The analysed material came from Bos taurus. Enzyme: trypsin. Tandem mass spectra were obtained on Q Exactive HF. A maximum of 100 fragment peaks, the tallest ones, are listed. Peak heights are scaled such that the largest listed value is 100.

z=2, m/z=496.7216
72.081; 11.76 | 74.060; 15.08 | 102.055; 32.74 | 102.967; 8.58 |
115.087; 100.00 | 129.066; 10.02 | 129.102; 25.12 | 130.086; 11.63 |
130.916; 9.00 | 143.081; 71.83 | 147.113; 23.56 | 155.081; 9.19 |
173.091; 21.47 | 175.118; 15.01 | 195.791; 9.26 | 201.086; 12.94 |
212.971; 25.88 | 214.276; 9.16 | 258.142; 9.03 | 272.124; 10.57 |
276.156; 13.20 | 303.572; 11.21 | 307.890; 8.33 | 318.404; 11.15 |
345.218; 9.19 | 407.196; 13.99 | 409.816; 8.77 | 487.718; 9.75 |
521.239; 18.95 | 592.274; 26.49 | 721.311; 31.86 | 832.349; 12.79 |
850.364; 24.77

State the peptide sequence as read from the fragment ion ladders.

The precursor is at m/z 496.7216, its charge is 2+, and its neutral mass is 991.429 Da.

In the y series, reading runs from the C-terminus and begins at water plus a proton (19.018):
y1 147.113: +128.095 = K
y2 276.156: +129.043 = E
y3 407.196: +131.040 = M
y4 521.239: +114.043 = N
y5 592.274: +71.035 = A
y6 721.311: +129.037 = E
y7 850.364: +129.053 = E
Remaining mass between the last y ion and MH+: 142.07 = perhaps A + A

b ions, from the N-terminus, starting at a proton (1.007):
b2 143.081: +142.074 = perhaps A + A
b3 272.124: +129.043 = E

The steps fix {142.074}EEANMEK, where a mass stands for residues that they leave open.

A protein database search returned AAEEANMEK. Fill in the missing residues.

142.074 Da is AA, whose residues add up to 142.074.
Peptide mass: 991.428 Da (calculated).

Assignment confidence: almost certain
Marked peaks:
115.087,a2
143.081,b2
102.055,imm E
721.311,y6
592.274,y5
129.102,y1-H2O
850.364,y7
147.113,y1
173.091,internal AE-CO
521.239,y4
407.196,y3
276.156,y2
201.086,internal AE
832.349,y7-H2O
130.086,y1-NH3
272.124,b3
487.718,prec-H2O^2
258.142,y2-H2O